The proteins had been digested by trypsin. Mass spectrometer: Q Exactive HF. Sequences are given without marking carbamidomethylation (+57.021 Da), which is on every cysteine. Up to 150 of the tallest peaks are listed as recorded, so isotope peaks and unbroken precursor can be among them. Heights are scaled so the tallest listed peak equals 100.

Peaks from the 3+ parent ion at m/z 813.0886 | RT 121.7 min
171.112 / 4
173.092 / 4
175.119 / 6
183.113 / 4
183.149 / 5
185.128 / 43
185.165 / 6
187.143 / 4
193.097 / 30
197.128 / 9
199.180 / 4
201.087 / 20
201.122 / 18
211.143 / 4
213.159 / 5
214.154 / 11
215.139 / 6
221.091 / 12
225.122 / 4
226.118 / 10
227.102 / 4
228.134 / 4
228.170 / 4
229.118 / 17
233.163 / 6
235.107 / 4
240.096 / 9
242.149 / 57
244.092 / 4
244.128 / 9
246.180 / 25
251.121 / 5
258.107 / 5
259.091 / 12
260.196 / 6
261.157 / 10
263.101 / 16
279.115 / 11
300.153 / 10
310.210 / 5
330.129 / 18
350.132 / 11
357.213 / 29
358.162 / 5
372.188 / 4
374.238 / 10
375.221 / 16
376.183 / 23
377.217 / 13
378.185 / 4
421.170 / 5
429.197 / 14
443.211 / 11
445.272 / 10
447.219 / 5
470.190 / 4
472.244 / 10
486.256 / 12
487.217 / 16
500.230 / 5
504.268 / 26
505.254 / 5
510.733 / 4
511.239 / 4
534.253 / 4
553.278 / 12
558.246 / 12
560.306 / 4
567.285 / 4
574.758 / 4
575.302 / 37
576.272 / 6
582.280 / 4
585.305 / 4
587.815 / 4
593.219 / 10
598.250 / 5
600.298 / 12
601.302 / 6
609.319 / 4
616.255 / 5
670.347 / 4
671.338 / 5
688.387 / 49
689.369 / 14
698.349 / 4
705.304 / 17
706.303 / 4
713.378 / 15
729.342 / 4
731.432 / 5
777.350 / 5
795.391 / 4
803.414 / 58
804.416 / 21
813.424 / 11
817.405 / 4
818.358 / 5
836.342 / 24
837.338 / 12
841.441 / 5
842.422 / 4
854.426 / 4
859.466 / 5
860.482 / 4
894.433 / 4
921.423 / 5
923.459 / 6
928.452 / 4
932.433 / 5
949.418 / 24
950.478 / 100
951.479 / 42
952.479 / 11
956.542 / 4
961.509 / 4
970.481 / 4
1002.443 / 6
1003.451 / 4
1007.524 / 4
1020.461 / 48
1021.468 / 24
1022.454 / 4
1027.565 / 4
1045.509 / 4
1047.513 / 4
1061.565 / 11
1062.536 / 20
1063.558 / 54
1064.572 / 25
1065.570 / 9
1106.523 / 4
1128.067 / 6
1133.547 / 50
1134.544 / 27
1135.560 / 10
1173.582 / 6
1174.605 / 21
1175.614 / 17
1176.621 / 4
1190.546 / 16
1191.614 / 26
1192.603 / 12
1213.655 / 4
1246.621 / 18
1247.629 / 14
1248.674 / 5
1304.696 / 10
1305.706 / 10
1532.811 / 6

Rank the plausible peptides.
1. AIGYEQDKDILQIFDLAEEVK | 99%

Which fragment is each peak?
y2 +VK: 246.180
y3 +E: 375.221
y4 +E: 504.268
y5 +A: 575.302
y6 +L: 688.387
y7 +D: 803.414
y8 +F: 950.478
y9 +I: 1063.558
y10 +Q: 1191.614
y11 +L: 1304.696
y13 +DI: 1532.811
b2 +AI: 185.128
b3 +G: 242.149
b5 +YE: 534.253
b7 +QD: 777.350
b9 +KD: 1020.461
b9++: 510.733
b10 +I: 1133.547
b10++: 567.285
b11 +L: 1246.621
y2-H2O: 228.170
y3-H2O: 357.213
y4-H2O: 486.256
y10-NH3: 1174.605
b9-H2O: 1002.443
b16-NH3++: 923.459
a3: 214.154
internal IG: 171.112
internal AE-CO: 173.092
internal GY-CO: 193.097
internal AE: 201.087
internal DI-CO: 201.122
internal GY: 221.091
internal DI: 229.118
internal IF-CO: 233.163
internal FD-CO: 235.107
internal EQ-H2O: 240.096
internal QD: 244.092
internal DK: 244.128
internal EQ: 258.107
internal EE: 259.091
internal IF: 261.157
internal FD: 263.101
internal DLA: 300.153
internal AEE: 330.129
internal GYE: 350.132
internal EEV: 358.162
internal QDK: 372.188
internal IFD: 376.183
internal YEQ: 421.170
internal DLAE: 429.197
internal LAEE: 443.211
internal FDLA: 447.219
b9++ iso1: 511.239
y7 iso1: 804.416
y8 iso1: 951.479
y8 iso2: 952.479
b9-H2O iso1: 1003.451
b9 iso1: 1021.468
b10 iso1: 1134.544
y10-NH3 iso1: 1175.614
y10-NH3 iso2: 1176.621
b11 iso1: 1247.629
y11 iso1: 1305.706